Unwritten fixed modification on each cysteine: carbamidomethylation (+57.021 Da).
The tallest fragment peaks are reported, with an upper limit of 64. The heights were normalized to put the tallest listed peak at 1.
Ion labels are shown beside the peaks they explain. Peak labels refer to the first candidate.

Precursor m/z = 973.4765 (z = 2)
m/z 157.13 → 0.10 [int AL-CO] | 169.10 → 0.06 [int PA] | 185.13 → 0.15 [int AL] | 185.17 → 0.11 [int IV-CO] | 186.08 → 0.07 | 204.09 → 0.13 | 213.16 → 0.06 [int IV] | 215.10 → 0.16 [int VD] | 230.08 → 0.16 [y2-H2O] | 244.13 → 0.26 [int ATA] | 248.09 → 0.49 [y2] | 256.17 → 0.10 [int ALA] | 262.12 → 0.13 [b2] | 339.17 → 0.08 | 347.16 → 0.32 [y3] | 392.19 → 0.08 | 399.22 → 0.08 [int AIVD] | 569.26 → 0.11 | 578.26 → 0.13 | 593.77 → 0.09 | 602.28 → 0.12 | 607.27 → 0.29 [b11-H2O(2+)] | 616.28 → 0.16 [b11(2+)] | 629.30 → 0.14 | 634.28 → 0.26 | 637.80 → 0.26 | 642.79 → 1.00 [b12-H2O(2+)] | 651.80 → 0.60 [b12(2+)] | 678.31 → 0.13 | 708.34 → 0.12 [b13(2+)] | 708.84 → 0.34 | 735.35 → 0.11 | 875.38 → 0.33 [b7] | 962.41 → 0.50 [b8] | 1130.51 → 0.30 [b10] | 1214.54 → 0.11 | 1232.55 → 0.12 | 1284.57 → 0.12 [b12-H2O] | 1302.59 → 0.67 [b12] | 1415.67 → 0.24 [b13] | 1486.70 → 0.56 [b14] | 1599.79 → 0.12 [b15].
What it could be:
  FNNQAYHSPATALAIVDN - 99%
PTMs: none | Elemental formula: C86H128N24O28 | Mass error: +2.8 ppm | Explained intensity: 76% | Bond coverage: 10 of 17 | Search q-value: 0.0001 | Protein match: Phospholipid-transporting ATPase ABCA3 (Abca3, Q8R420) | Location: 1042-1059 | Observed mass: 1944.938 Da | Order not fixed by the main ion series: F1-N2, N3-H7, P9-A10, D17-N18

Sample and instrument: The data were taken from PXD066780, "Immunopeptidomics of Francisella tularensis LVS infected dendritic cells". Proteolytic digestion was not part of the sample preparation. These spectra were measured on Q Exactive.